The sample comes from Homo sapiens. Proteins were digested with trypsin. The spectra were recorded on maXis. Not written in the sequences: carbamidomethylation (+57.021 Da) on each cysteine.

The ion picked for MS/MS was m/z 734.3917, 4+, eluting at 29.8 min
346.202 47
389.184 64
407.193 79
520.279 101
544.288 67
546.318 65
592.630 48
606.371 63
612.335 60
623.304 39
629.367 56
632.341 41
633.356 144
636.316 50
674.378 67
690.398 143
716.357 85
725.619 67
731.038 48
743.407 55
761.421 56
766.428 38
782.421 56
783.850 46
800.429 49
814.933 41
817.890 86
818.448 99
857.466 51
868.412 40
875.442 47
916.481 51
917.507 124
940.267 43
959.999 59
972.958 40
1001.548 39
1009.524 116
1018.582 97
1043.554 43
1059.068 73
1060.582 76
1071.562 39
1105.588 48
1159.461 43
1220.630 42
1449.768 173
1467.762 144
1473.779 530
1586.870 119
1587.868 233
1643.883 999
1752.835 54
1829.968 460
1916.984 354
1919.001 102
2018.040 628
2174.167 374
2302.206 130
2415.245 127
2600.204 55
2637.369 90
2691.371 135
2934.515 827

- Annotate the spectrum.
  690.398 = y6, 1473.779 = y13, 1586.870 = y14, 1643.883 = y15, 1829.968 = y16, 1916.984 = y17, 2018.040 = y18, 1009.524 = y18(2+), 1059.068 = y19(2+), 2174.167 = y20, 2302.206 = y21, 2415.245 = y22, 2691.371 = y24, 407.193 = b3, 520.279 = b4, 633.356 = b5, 761.421 = b6, 818.448 = b7, 917.507 = b8, 1105.588 = b10, 875.442 = b16(2+), 800.429 = b22(3+), 389.184 = b3-18, 743.407 = b6-18, 1001.548 = b9-17, 544.288 = b10-18(2+)

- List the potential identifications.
  DKYILQGVTSWGLGCARPNKPGVYVR
Confidence in the match: 99%

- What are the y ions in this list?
  y6, y13, y14, y15, y16, y17, y18, y19, y20, y21, y22 and y24.